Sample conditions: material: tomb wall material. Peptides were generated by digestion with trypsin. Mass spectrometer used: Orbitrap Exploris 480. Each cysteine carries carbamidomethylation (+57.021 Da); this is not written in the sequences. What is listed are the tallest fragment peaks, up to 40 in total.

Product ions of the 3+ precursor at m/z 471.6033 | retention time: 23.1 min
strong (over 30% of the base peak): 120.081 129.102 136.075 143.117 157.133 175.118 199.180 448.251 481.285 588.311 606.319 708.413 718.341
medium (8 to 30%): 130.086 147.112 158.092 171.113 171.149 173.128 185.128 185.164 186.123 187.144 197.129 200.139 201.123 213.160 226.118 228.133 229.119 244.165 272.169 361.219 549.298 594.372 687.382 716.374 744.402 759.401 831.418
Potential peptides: {"GVRPAINVGTSVSR": "confident"}
PTMs: none; Molecular formula: C59H105N21O19; Intensity explained: 53%; Bond coverage: 8 of 13; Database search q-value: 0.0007; Measured neutral mass: 1411.788 Da
Peak assignments: y1+ +R = 175.118, y3+ +VS = 361.219, y4+ +S = 448.251, y5+ +T = 549.298, y6+ +G = 606.319, b5+ = 481.285, b6+ +I = 594.372, b7+ +N = 708.413, y1-NH3+ = 158.092, y6-H2O+ = 588.311, y7-H2O+ = 687.382, a2+ = 129.102, internal AI-CO = 157.133, internal AI = 185.128, internal IN-CO = 200.139, internal IN = 228.133